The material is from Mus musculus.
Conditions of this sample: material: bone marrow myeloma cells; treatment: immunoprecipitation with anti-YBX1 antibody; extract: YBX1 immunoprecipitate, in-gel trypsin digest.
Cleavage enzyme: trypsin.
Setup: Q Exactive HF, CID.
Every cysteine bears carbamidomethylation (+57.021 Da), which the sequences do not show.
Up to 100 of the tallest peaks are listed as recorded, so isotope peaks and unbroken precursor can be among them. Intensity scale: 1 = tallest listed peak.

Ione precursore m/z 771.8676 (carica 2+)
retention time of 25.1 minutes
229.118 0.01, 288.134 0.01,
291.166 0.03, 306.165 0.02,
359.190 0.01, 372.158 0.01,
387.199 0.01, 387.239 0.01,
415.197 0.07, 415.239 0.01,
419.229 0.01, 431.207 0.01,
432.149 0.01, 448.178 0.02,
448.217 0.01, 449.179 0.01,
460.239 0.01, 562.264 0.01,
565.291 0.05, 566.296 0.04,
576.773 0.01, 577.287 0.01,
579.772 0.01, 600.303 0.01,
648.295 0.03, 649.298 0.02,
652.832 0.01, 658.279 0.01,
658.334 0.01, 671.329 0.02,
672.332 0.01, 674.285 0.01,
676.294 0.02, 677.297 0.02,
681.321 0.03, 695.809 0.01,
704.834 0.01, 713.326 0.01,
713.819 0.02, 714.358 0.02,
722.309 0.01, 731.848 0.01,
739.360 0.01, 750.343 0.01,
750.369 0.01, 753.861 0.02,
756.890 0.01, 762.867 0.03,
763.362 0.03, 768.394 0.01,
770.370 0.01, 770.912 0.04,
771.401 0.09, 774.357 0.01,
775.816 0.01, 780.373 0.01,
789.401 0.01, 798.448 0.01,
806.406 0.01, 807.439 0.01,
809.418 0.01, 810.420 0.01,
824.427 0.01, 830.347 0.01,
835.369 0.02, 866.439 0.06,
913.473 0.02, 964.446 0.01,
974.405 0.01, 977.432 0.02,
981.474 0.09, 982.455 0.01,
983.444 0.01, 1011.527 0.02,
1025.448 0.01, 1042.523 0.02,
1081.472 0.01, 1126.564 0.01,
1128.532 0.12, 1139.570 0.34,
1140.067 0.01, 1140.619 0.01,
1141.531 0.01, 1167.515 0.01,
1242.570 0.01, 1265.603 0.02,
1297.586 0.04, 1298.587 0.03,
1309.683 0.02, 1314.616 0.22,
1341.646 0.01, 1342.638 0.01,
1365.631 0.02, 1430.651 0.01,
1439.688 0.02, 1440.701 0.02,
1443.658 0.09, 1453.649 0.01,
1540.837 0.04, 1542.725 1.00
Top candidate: VEWFDGKDFQGSK, 99%
Calculated monoisotopic mass: 1541.7151 Da; Mass error: +3.6 ppm; Intensity explained: 58%; Bond coverage: 10 of 12; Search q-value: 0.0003; Neutral mass: 1541.721 Da; Specificity: one end was not made by the enzyme; Residues the ladder does not order: G11-K13
Peak annotations: b2+ 229.118 | y3+ 291.166 | a3+ 387.199 | b3+ 415.197 | y4+ 419.229 | int FDGK 448.217 | int WFD 449.179 | b4+ 562.264 | y6+ 681.321 | y12-H2O++ 713.326 | y12-NH3++ 713.819 | p-H2O++ 762.867 | y7+ 809.418 | y7+ M+1 810.420 | y8+ 866.439 | y9-NH3+ 964.446 | b8+ 977.432 | y9+ 981.474 | y10+ 1128.532 | y11-NH3+ 1297.586 | y11-NH3+ M+1 1298.587 | y11+ 1314.616 | y12+ 1443.658 | p+ 1542.725